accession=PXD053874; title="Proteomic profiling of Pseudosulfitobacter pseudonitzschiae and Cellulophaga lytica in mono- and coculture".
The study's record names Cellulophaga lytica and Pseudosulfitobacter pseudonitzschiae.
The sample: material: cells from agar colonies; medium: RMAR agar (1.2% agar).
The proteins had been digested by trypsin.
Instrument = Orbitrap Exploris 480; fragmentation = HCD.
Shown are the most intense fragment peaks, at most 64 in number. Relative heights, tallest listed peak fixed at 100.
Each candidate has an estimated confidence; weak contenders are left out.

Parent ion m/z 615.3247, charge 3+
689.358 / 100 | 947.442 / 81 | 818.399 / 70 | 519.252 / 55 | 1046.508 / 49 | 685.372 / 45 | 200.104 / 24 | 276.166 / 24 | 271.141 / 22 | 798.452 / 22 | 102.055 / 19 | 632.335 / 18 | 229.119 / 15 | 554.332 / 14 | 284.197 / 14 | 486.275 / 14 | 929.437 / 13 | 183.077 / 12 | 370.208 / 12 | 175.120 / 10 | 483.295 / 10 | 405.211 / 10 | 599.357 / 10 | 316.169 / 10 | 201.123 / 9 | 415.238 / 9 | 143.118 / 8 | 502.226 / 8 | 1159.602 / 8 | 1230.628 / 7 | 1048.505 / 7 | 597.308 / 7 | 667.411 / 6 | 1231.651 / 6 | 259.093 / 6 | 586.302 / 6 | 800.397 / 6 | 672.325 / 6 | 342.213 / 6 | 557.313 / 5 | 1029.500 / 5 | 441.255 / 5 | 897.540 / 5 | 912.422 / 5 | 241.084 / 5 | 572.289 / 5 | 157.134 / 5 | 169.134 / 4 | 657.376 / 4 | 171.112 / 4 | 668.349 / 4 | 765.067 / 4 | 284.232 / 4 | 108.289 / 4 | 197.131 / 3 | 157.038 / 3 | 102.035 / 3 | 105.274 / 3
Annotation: 175.120 [y1 +R], 276.166 [y2 +T], 405.211 [y3 +E], 519.252 [y4 +N], 632.335 [y5 +I], 689.358 [y6 +G], 818.399 [y7 +E], 947.442 [y8 +E], 1046.508 [y9 +V], 1159.602 [y10 +I], 1230.628 [y11 +A], 200.104 [b2 +AQ], 271.141 [b3 +A], 370.208 [b4 +V], 483.295 [b5 +L], 685.372 [b7 +MA], 798.452 [b8 +I], 897.540 [b9 +V], 502.226 [y4-NH3], 672.325 [y6-NH3], 800.397 [y7-H2O], 929.437 [y8-H2O], 1029.500 [y9-NH3], 183.077 [b2-NH3], 597.308 [b6-NH3], 668.349 [b7-NH3], 342.213 [a4], 657.376 [a7], 143.118 [AV-CO internal], 171.112 [AV internal], 201.123 [VE-CO internal], 229.119 [VE internal], 241.084 [EE-H2O internal], 259.093 [EE internal], 284.197 [AVL internal], 316.169 [LMA internal], 415.238 [AVLM internal], 102.055 [immonium E]
Leading candidate: AQAVLMAIVEEGINETR 99%
PTMs: none | Formula: C78H134N22O27S | Precursor error: +0.7 ppm | Bonds covered: 15 of 16 | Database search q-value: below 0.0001 | Observed mass: 1842.952 Da | Residues whose order the peaks leave open: A1-Q2